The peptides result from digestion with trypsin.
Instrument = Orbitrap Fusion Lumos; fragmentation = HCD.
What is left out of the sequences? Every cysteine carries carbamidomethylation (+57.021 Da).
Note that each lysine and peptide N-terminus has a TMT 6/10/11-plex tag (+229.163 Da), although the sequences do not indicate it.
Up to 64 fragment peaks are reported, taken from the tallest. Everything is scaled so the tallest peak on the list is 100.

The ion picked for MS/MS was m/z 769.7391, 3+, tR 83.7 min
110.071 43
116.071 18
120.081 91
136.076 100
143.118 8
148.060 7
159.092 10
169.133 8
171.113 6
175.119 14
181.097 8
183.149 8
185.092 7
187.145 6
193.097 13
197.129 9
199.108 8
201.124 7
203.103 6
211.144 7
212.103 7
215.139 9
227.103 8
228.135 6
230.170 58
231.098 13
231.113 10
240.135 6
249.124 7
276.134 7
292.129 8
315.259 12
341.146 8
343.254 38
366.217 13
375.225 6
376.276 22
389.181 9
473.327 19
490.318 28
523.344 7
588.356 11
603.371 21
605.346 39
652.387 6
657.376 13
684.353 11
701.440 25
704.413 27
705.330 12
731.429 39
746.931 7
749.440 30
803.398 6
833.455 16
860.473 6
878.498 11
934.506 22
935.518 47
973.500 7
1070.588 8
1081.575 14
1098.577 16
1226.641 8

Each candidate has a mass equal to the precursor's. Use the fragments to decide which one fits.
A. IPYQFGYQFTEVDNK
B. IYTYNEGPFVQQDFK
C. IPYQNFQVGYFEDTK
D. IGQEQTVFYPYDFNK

Answer: A
Count the b and y ions that match: 14 for A, 3 for B, 4 for C and 4 for D.

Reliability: 99%
Fragment ions: 136.076: immonium Y; 120.081: immonium F; 230.170: tag ion; 935.518: b6; 605.346: y3; 731.429: b4; 343.254: b1; 490.318: y2; 704.413: y4; 934.506: y6; 376.276: y1; 603.371: b3; 833.455: y5; 1098.577: b7; 1081.575: y7; 231.098: int TE; 315.259: a1; 878.498: b5; 231.113: int FT-H2O; 389.181: int PYQ; 1226.641: b8; 1070.588: a7; 292.129: int YQ; 276.134: int QF; 249.124: int FT; 203.103: int TE-CO